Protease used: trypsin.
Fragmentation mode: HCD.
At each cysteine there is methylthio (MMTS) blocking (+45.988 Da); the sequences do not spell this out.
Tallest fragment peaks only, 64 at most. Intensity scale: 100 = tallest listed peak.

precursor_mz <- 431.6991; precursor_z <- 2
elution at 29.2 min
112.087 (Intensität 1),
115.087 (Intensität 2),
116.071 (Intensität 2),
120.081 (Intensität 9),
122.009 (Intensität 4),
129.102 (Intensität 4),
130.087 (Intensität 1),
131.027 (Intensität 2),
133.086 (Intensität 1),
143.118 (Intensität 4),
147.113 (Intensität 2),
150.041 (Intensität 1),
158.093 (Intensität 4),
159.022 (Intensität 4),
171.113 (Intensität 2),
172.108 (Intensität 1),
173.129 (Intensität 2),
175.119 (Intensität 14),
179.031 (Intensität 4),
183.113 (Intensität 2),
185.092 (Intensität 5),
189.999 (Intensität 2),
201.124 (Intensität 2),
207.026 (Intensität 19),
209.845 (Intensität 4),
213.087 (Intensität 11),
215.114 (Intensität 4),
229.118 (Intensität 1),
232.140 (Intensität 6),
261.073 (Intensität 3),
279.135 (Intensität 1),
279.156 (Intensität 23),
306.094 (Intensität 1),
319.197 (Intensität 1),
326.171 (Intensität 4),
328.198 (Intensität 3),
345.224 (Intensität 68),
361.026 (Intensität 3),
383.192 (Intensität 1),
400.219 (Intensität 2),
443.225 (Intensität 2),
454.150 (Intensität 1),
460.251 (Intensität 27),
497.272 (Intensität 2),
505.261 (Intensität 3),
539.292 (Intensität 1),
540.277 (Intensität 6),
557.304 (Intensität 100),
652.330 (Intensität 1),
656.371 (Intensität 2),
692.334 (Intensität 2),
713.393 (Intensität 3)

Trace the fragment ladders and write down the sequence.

The precursor ion at m/z 431.6991 carries charge 2+, so its neutral mass is 861.384 Da.

The y ladder begins at 19.018 (water plus a proton) and is read from the C-terminus:
y1 175.119: +156.101 = R
y2 232.140: +57.021 = G
y3 345.224: +113.084 = L/I
y4 460.251: +115.027 = D
y5 557.304: +97.053 = P
y6 656.371: +99.067 = V
y7 713.393: +57.022 = G
The last y ion falls 149.00 short of MH+, which corresponds to C(+45.99)

With a proton (1.007) as the starting point, the b ladder from the N-terminus reads:
b2 207.026: +206.019 = perhaps C(+45.99) + G (order unknown)
b3 306.094: +99.068 = V

matched_peptide = CGVPDLGR; calculated_mass = 861.384 Da. Caveat: nothing in these steps tells L from I.

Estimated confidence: very strong
Peak labels: y1 at 175.119; y2 at 232.140; y3 at 345.224; y4 at 460.251; y5 at 557.304; y5++ at 279.156; y6 at 656.371; y7 at 713.393; b2 at 207.026; b3 at 306.094; y1-NH3 at 158.093; y2-NH3 at 215.114; y3-NH3 at 328.198; y4-NH3 at 443.225; y5-H2O at 539.292; y5-NH3 at 540.277; a1 at 122.009; a2 at 179.031; int LG-CO at 143.118; int LG at 171.113; int PD-CO at 185.092; int DL-CO at 201.124; int PD at 213.087; int DL at 229.118; int PDL at 326.171; int PDLG at 383.192; imm. R-NH3 at 112.087